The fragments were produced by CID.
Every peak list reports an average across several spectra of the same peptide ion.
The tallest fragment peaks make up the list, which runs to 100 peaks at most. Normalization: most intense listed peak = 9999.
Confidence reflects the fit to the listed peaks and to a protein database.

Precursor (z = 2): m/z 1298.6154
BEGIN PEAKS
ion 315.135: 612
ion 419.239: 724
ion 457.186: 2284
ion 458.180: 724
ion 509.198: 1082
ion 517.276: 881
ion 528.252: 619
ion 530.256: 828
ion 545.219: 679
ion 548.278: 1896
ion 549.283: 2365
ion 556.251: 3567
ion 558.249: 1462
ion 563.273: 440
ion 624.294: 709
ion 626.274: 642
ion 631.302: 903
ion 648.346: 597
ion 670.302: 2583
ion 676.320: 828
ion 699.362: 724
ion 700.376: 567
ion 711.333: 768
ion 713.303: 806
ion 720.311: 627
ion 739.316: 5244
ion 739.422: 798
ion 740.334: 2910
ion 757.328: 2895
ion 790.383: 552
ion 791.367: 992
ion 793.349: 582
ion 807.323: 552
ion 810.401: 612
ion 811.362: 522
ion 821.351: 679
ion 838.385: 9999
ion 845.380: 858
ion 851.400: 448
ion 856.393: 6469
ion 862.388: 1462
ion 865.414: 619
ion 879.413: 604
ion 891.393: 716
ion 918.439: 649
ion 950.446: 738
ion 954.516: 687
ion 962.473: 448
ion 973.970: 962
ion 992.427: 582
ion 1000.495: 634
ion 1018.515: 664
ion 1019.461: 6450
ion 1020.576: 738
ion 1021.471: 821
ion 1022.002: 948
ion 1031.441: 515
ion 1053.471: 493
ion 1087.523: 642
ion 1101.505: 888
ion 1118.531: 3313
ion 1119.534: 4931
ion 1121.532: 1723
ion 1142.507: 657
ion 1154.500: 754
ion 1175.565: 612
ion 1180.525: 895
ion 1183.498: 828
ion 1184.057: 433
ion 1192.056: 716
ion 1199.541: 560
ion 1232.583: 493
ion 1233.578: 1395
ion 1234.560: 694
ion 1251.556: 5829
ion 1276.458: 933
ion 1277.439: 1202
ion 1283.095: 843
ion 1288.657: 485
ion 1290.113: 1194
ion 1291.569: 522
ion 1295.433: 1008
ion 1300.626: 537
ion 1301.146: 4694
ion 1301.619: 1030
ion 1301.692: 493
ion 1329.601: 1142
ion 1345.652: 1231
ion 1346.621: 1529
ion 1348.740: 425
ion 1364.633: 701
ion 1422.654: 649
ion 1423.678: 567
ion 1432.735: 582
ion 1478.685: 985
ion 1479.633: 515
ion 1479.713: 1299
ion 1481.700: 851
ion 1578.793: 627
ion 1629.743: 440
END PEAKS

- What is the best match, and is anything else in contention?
  (ac)-AVDEVNSVYVGGLPYEANEEMLR (99%)

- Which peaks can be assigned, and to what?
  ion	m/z
y3	419.24
b4	457.19
int(DEVN)	458.18
y4	548.28
b5	556.25
b6	670.30
y12++	711.33
b7-H2O	739.32
b7	757.33
y6	791.37
b8-H2O	838.39
y7-NH3	845.38
b8	856.39
y7	862.39
b9	1019.46
b10-NH3	1101.51
b10	1118.53
y9	1154.50
b11	1175.57
y21-NH3++	1184.06
b12	1232.58
y10-NH3	1234.56
y10	1251.56
p-NH3++	1290.11
b13	1345.65
y11-H2O	1346.62
y11	1364.63
y13	1478.69
y13 iso1	1479.71

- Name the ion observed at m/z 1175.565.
  m/z 1175.565 = b11; the first 11 residues (AVDEVNSVYVG), charge 1+.

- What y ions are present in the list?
  y3, y4, y6, y7, y9, y10, y11, y12 and y13.

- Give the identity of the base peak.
  At m/z 838.385 the ion is b8-H2O, which denotes the first 8 residues (AVDEVNSV), charge 1+ after loss of water.

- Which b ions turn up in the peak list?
  b4, b5, b6, b7, b8, b9, b10, b11, b12 and b13.